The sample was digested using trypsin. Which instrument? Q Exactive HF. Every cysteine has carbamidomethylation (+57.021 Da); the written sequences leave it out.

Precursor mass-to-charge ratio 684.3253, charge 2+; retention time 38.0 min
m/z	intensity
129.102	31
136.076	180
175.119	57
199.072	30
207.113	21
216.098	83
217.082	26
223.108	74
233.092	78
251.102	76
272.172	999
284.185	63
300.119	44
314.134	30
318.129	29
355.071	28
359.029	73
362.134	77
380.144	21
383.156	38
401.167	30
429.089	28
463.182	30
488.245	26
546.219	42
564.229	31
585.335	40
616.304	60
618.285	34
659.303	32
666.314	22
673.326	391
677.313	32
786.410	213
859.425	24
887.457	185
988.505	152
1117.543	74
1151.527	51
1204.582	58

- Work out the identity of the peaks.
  [(175.119, "y1"), (272.172, "y2"), (488.245, "y4"), (616.304, "y5"), (673.326, "y6"), (786.410, "y7"), (887.457, "y8"), (988.505, "y9"), (1117.543, "y10"), (1204.582, "y11"), (251.102, "b2"), (380.144, "b3"), (233.092, "b2-H2O"), (362.134, "b3-H2O"), (463.182, "b4-H2O"), (564.229, "b5-H2O"), (677.313, "b6-H2O"), (223.108, "a2"), (199.072, "SE-H2O internal"), (217.082, "SE internal"), (300.119, "SET-H2O internal"), (314.134, "TDP internal"), (318.129, "SET internal"), (136.076, "Y immonium")]

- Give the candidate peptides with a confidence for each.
  YSETTLGQTDPR [high]